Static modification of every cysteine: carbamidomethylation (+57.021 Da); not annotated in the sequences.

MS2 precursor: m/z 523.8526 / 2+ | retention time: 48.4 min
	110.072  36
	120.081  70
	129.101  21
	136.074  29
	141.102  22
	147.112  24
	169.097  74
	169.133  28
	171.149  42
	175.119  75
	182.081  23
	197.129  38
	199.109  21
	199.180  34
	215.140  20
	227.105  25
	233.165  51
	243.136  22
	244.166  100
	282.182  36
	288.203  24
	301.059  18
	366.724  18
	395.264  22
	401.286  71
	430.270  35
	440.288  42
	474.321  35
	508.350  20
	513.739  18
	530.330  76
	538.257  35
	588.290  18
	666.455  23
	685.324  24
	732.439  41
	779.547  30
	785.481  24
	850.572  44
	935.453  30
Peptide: VPALLLPVPK
Chance of being right: 99%
Molecular formula: C52H91N11O11
Bond coverage: 7 of 9
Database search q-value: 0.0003
Observed mass: 1045.691 Da
Order not fixed by the main ion series: P7-V8
Peak labels:
147.112,y1
244.166,y2
440.288,y4
666.455,y6
779.547,y7
850.572,y8
474.321,y9(2+)
197.129,b2
129.101,y1-18
169.133,a2
282.182,internal PAL
395.264,internal PALL
508.350,internal PALLL

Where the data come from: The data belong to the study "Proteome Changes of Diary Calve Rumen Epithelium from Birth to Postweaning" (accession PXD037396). The sample derives from Bos taurus. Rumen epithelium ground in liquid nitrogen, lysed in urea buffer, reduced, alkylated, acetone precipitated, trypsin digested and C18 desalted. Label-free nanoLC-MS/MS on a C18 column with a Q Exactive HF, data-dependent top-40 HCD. Conditions of this sample: strain: Holstein; material: rumen epithelium. Protein cleavage by trypsin. Instrument used: Q Exactive HF. Fragmentation used: HCD.